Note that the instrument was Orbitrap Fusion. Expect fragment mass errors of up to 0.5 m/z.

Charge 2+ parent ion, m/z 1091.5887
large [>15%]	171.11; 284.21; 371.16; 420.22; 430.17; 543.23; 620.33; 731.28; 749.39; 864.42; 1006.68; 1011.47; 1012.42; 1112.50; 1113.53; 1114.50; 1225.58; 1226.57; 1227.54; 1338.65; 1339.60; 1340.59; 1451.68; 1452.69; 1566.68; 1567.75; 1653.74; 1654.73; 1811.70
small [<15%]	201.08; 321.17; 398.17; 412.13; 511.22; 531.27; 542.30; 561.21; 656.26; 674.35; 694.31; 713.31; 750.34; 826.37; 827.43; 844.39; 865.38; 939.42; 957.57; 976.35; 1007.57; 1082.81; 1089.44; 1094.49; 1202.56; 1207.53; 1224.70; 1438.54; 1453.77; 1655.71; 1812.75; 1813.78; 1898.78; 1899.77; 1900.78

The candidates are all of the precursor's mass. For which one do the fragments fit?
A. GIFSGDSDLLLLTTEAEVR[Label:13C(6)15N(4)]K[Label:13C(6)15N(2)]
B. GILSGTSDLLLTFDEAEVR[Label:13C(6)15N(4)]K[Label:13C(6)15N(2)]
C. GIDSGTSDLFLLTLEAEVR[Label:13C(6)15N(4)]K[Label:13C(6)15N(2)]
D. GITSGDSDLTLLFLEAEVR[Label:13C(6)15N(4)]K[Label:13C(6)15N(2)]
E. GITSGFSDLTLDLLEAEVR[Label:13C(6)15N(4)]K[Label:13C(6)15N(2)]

Answer: B
The b and y ion matches total 6 for A, 22 for B, 9 for C, 8 for D and 7 for E.

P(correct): 0.99
Peak annotations: y2 +R[Label:13C(6)15N(4)]K[Label:13C(6)15N(2)] 321.17, y3 +V 420.22, y5 +AE 620.33, y6 +E 749.39, y7 +D 864.42, y8 +F 1011.47, y9 +T 1112.50, y10 +L 1225.58, y11 +L 1338.65, y12 +L 1451.68, y13 +D 1566.68, y14 +S 1653.74, y14++ 827.43, y17 +SGT 1898.78, y18++ +L 1006.68, b2 +GI 171.11, b3 +L 284.21, b4 +S 371.16, b8 731.28, b9 +L 844.39, b10 +L 957.57, y4-H2O 531.27, y9-H2O 1094.49, y10-H2O 1207.53, b6-H2O 511.22, b8-H2O 713.31, b9-H2O 826.37, b10-H2O 939.42, p-H2O++ 1082.81, y6 iso1 750.34, y7 iso1 865.38, y8 iso1 1012.42, y9 iso1 1113.53, y10 iso1 1226.57, y11 iso1 1339.60, y12 iso1 1452.69, y13 iso1 1567.75, y17 iso1 1899.77